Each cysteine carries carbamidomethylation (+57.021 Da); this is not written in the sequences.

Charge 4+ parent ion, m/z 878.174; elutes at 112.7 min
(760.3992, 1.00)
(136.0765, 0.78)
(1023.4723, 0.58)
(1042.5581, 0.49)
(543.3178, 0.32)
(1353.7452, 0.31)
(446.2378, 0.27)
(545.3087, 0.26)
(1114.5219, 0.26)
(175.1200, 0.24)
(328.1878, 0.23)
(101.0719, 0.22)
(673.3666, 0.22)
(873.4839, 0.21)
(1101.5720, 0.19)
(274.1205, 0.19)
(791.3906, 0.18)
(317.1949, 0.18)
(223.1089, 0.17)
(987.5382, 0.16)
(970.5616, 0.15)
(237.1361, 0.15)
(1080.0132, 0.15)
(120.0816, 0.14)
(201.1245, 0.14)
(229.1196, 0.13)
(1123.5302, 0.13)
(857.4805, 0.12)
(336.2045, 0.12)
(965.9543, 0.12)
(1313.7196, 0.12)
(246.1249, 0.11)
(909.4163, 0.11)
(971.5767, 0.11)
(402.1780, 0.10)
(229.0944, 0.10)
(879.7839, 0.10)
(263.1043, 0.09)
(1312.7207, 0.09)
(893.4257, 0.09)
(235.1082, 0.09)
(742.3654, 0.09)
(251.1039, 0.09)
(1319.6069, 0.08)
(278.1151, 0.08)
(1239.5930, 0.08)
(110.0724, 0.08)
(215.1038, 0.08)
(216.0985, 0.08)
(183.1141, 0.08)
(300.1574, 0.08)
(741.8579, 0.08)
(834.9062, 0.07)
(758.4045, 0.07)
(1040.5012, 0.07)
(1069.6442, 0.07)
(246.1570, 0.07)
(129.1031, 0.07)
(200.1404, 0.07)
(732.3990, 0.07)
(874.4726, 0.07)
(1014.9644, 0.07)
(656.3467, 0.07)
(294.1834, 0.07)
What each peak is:
- immonium Q, 101.0719
- immonium H, 110.0724
- immonium F, 120.0816
- immonium Y, 136.0765
- y1, 175.1200
- a2, 201.1245
- int(SQ), 216.0985
- int(SY-CO), 223.1089
- int(NN), 229.0944
- b2, 229.1196
- int(SF), 235.1082
- y2, 246.1570
- int(SY), 251.1039
- int(FD), 263.1043
- int(YN), 278.1151
- int(VEA), 300.1574
- y3, 317.1949
- y4, 446.2378
- y5, 545.3087
- y6-NH3, 656.3467
- y6, 673.3666
- b12^2, 741.8579
- b12^2+i, 742.3654
- y7, 760.3992
- b13^2, 791.3906
- b14^2, 834.9062
- y8, 873.4839
- b16^2, 965.9543
- b17-NH3^2, 1014.9644
- b17^2, 1023.4723
- b18^2, 1080.0132
- y10, 1101.5720
- b19-H2O^2, 1114.5219
- b19^2, 1123.5302
Suggested sequence: LDSYENHQRPELVSFDDISYNNLSQVEAAR (99%)
Modified residues: none
Elemental formula: C151H229N43O54
Bond coverage: 17 of 29
From protein: Uncharacterized protein (CAALFM_CR01300WA, A0A1D8PRX9)
Location: 4-33
Organism: Candida albicans
Observed mass: 3508.667 Da
Stretches of unproven order: L1-D2, S3-L12, F15-D16

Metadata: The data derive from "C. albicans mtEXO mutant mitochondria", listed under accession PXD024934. Derived from Candida albicans. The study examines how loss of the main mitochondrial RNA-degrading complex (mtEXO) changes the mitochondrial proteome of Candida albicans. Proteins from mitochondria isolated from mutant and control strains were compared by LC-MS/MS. Sample conditions: material: isolated mitochondria; extract: FASP trypsin digest. Protein digestion was performed with trypsin. The spectra come from LTQ Orbitrap Elite, and fragmentation was by HCD.